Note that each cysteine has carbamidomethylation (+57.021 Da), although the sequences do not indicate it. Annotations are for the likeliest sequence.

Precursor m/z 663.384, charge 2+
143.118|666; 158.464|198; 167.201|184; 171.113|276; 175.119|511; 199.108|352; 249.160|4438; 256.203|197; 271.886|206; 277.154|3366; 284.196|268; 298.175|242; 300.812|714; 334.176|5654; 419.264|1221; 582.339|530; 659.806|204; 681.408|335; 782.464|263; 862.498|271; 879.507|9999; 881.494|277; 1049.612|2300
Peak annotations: 175.119 -> y(1), 582.339 -> y(4), 681.408 -> y(5), 879.507 -> y(7), 1049.612 -> y(9), 277.154 -> b(2), 334.176 -> b(3), 249.160 -> a(2), 143.118 -> internal-LG-CO, 171.113 -> internal-LG, 199.108 -> internal-PT, 284.196 -> internal-LGI, 298.175 -> internal-PTV
Sequence: YLGIPTVFFLR - 0.99
Monoisotopic mass: 1324.7543 Da | Matched intensity: 89% | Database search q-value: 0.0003 | Precursor neutral mass: 1324.753 Da | Residues the ladder does not order: Y1-L2, P5-T6, F8-L10

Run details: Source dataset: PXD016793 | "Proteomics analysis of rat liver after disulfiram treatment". Biological source: Rattus norvegicus. Conditions of this sample: strain: Sprague-Dawley; material: liver; treatment: disulfiram; dose: 100 mg/kg body weight; medium: standard diet; time: 12 weeks. The protease used was trypsin. Spectra from Q Exactive, fragmentation method HCD.